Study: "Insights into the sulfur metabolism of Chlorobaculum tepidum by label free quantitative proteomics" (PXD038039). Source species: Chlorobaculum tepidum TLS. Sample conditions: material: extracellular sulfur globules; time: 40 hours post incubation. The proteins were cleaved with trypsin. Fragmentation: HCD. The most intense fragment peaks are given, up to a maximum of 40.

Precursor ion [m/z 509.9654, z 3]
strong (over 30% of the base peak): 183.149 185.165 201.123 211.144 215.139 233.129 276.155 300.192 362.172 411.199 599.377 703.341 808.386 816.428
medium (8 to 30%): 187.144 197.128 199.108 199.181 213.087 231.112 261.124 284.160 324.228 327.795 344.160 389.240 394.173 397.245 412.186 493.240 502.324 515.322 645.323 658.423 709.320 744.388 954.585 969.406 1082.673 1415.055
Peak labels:
m/z 276.16: y2 +EK
m/z 389.24: y3 +L
m/z 502.32: y4 +I
m/z 599.38: y5 +P
m/z 300.19: y5++
m/z 954.59: y8 +ELL
m/z 1082.67: y9 +K
m/z 201.12: b2 +IS
m/z 703.34: b6
m/z 816.43: b7 +L
m/z 324.23: internal LLP
Top candidate: ISNMKELLPILEK
Probability correct: 0.99
Other possibilities: n/a
PTMs: none
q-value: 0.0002
Source protein: Chaperonin GroEL (groEL, Q8KF02)
Residues: 227-239
Taxon: Chlorobaculum tepidum
Residues whose order the peaks leave open: I1-S2, N3-M4, E12-K13